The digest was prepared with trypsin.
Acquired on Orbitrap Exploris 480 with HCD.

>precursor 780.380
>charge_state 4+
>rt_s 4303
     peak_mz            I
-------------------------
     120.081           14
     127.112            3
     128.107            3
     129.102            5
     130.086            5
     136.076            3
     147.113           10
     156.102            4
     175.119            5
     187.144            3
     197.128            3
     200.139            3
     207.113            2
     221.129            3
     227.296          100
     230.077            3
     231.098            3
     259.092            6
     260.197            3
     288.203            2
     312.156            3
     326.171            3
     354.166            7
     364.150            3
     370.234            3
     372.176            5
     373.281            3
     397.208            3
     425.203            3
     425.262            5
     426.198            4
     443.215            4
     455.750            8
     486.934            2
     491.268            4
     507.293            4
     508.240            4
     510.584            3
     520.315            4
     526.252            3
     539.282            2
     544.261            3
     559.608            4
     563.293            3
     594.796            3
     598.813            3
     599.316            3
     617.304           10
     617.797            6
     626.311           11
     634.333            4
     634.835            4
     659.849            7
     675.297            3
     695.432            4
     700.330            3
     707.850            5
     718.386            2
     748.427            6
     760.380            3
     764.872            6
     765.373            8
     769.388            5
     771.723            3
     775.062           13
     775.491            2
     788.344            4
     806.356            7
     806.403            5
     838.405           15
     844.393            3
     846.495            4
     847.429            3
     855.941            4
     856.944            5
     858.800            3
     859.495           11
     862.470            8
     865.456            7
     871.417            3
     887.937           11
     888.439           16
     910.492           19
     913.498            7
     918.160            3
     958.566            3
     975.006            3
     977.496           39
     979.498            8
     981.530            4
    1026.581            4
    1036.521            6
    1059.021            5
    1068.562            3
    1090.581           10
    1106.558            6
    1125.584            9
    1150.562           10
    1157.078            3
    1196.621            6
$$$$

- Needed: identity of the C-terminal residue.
  It is arginine (R).

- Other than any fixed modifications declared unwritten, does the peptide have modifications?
  Yes (oxidation on M16 and oxidation on M23).

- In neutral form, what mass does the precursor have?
  With 1.00728 as the proton mass, (m/z − 1.00728) × 4 = 3117.491 Da.

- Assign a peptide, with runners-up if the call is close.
  EELATFDPVDNIVFNM[+15.9949]AAGSAPM[+15.9949]QLHLR
P(correct): 0.99

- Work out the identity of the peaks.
  y7: 910.492
y16 2+ M+1: 888.439
y15 2+: 838.405
imm(F): 120.081
y16 2+: 887.937
y10: 1125.584
y7 2+: 455.750
y14 2+ M+1: 765.373
b7: 806.356
b3-H2O: 354.166
y11: 1196.621
y14 2+: 764.872
b2: 259.092
y19 2+: 1059.021
y3: 425.262
y1: 175.119
b3: 372.176
y15-CH4SO 2+: 806.403
y13 2+: 707.850
y12 2+ M+1: 634.835
y12 2+: 634.333
y16-CH4SO 2+: 855.941
y7-CH4SO: 846.495
internal PVDN: 426.198
b7-H2O: 788.344
y8 2+: 491.268
b4: 443.215
y8: 981.530
internal DPV: 312.156
b4-H2O: 425.203
y10 2+: 563.293
y21 2+: 1157.078
y9: 1068.562
y21 3+: 771.723
b5: 544.261
internal TFD: 364.150
y11 2+ M+1: 599.316
a2: 231.098
b5-H2O: 526.252
y11 2+: 598.813
y2: 288.203
internal PVDNI: 539.282

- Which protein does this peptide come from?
  Apolipoprotein M (APOM, O95445), residues 58 to 85.

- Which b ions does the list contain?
  b2, b3, b4, b5 and b7.

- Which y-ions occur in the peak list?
  y1, y2, y3, y7, y8, y9, y10, y11, y12, y13, y14, y15, y16, y19 and y21.